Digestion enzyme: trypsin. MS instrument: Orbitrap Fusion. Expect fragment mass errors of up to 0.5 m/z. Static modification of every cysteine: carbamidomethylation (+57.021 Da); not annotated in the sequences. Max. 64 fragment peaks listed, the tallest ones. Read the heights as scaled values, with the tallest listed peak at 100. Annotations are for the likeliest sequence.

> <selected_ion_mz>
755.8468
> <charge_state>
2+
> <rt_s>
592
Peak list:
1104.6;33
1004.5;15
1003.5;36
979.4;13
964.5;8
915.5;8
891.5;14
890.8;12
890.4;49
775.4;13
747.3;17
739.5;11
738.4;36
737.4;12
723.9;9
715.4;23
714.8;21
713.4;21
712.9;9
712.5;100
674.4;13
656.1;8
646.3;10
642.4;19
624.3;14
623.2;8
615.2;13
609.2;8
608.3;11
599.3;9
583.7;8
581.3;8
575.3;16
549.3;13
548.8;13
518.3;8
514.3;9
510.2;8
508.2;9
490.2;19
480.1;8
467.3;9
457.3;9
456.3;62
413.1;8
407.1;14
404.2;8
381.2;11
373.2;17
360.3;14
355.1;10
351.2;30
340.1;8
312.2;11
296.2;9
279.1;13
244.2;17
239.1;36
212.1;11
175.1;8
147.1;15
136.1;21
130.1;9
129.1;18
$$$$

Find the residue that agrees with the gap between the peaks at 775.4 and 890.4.
The difference is 115.0, which corresponds to aspartate (D), residue mass 115.0.

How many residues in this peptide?
The peptide is 13 residues long.

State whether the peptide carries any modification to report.
No, none to report.

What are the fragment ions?
147.1 [y1]; 381.2 [y3]; 518.3 [y4]; 575.3 [y5]; 646.3 [y6]; 775.4 [y7]; 890.4 [y8]; 1003.5 [y9]; 1104.6 [y10]; 279.1 [b2]; 407.1 [b3]; 508.2 [b4]; 129.1 [y1-H2O]; 490.2 [b4-H2O]; 480.1 [a4]; 1004.5 [y9 isotope]

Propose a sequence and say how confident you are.
YDQTIDEAGHYAK
Estimated confidence: 99%

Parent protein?
Sulfatase (Nmar_0663, A9A3D0), residues 176 to 188.

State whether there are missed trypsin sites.
Count: 0.